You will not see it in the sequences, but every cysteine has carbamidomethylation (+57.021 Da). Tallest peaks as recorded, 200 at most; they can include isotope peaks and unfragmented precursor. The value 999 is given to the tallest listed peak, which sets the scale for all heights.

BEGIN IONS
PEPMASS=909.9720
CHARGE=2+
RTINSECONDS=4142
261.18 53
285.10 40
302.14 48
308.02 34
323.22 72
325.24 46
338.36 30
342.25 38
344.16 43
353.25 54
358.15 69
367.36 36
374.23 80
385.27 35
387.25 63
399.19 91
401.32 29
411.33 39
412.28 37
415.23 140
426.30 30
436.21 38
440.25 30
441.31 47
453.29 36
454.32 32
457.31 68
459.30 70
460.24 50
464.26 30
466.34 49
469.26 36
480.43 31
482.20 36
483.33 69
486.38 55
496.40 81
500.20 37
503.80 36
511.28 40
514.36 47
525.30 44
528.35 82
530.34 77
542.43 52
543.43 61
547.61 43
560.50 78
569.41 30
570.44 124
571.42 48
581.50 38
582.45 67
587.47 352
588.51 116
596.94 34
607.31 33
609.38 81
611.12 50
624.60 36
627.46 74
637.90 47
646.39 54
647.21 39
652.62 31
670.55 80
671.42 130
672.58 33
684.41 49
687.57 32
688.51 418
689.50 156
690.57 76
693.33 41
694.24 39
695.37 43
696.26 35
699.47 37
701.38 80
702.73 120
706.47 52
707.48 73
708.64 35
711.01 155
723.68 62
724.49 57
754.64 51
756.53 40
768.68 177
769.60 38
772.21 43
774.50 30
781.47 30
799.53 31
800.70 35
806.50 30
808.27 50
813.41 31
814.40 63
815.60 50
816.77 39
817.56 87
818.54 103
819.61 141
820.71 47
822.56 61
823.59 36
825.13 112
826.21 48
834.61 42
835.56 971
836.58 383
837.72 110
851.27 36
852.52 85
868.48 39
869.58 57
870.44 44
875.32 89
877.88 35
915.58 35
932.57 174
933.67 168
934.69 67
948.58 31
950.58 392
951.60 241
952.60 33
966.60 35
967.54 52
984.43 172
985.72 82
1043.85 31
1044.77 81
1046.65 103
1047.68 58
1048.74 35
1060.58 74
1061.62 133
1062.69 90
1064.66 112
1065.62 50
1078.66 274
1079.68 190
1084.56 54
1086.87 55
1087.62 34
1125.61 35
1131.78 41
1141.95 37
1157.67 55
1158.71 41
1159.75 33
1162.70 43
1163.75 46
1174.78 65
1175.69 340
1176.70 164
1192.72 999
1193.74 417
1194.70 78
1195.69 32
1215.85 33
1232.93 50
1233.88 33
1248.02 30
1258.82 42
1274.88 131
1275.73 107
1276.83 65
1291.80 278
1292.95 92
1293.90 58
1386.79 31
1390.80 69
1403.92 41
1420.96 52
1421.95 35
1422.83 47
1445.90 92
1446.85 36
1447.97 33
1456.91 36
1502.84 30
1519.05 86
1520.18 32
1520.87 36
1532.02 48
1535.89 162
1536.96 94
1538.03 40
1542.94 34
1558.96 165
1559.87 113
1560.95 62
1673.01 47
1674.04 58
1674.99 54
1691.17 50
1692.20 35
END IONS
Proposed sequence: GLIDEVNQDFTGRINK
Probability correct: 0.99
Modified residues: none
Elemental formula: C78H127N23O27
Share of listed intensity explained: 54%
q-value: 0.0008
Observed mass: 1817.929 Da
Residues the ladder does not order: G1-L2
Marked peaks: y10 = 1192.72, y7 = 835.56, y6 = 688.51, y10+i = 1193.74, y8 = 950.58, y7+i = 836.58, y5 = 587.47, y10-17 = 1175.69, y11 = 1291.80, y9 = 1078.66, y8+i = 951.60, y9+i = 1079.68, y13^2 = 768.68, y8-18 = 932.57, b9 = 984.43, b14 = 1558.96, y10-17+i = 1176.70, y13 = 1535.89, y6+i = 689.50, y12^2 = 711.01, y9-17 = 1061.62, y6-17 = 671.42, y5-17 = 570.44, y5+i = 588.51, b14+i = 1559.87, y14^2 = 825.13, y7-17 = 818.54, y13+i = 1536.96, y11+i = 1292.95, b13 = 1445.90, b4 = 399.19, y9-17+i = 1062.69, y7-18 = 817.56, b8-17 = 852.52, b5 = 528.35, b6-18 = 609.38, y6-18 = 670.55, y4 = 530.34, b6 = 627.46, b15+i = 1674.04, b8 = 869.58, y2 = 261.18, b9-17 = 967.54, y5-17+i = 571.42, b15 = 1673.01, b13+i = 1446.85, b9-18 = 966.60, y6-17+i = 672.58, y5-18 = 569.41

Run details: Sample source (organism): Ovis aries. Sample conditions: strain: Ile-de-France; material: granulosa cells from preovulatory follicles; fraction: gel band 2. enzyme=trypsin. Instrument of acquisition: LTQ Orbitrap Velos. Fragment masses are of low resolution, good to about 0.5 m/z.